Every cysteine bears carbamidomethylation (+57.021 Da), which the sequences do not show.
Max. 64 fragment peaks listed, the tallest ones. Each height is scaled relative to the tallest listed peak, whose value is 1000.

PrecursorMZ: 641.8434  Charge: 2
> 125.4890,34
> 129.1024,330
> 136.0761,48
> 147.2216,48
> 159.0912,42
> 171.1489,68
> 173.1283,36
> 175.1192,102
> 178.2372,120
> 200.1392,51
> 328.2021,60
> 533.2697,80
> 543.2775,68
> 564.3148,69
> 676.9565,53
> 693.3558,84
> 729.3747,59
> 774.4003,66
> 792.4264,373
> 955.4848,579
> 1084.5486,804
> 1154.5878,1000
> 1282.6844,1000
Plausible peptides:
1. KAQYVEEFLR, 99%
PTMs: none
Elemental formula: C59H91N15O17
Mass error: +0.4 ppm
Explained intensity: 67%
Backbone bonds with an ion: 7 of 9
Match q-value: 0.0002
Order taken from the database: E7-L9
Assigned peaks:
175.12 → y1
564.31 → y4
693.36 → y5
792.43 → y6
955.48 → y7
1154.59 → y9
200.14 → b2
328.20 → b3
533.27 → y8-H2O(2+)
1282.68 → prec
136.08 → imm(Y)

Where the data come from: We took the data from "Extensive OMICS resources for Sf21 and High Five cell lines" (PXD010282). Species in the dataset: Spodoptera frugiperda and Trichoplusia ni. The sample: strain: High Five; material: cells; extract: tryptic peptides, high pH reversed-phase prefractionated; method: MaxQuant Andromeda peak list, HCD FTMS. Proteolytic enzyme: trypsin. Fragment peaks have been charge-reduced to 1+ wherever their charge could be determined.